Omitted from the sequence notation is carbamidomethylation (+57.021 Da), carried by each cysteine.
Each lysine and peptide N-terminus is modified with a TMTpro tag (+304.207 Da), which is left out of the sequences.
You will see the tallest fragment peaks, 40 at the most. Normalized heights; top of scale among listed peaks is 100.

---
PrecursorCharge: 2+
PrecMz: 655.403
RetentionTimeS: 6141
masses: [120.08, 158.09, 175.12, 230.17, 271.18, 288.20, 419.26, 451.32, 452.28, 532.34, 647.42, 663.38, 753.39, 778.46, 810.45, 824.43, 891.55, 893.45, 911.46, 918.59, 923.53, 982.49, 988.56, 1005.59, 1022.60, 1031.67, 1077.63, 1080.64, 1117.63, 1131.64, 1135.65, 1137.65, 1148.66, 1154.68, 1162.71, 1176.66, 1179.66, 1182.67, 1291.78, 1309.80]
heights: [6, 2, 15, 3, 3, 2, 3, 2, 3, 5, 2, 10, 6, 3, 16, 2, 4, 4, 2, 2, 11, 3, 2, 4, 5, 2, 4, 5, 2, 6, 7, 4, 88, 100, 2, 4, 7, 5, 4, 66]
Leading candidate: NLMFLVLR (confidence 99%)
Molecular formula: C55[13C]7H105N13[15N]2O13S
Explained intensity: 36%
Cleavages seen: 7 of 7
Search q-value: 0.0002
Measured neutral mass: 1308.791 Da
Order not fixed by the main ion series: none
Peak assignments: 1309.80 p, 810.45 b4, 175.12 y1, 923.53 b5, 663.38 b3, 120.08 immonium F, 532.34 b2, 1022.60 b6, 891.55 y7, 271.18 y2-NH3, 419.26 b1, 778.46 y6, 647.42 y5, 288.20 y2, 158.09 y1-NH3

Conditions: The material is from Rattus norvegicus. The sample: material: hippocampus; time: young adult (8 weeks old at start); tmt mix: ethanol gavage and water gavage rats; fraction: 5. Proteins were proteolysed with trypsin. Mass spectrometer used: Q Exactive HF.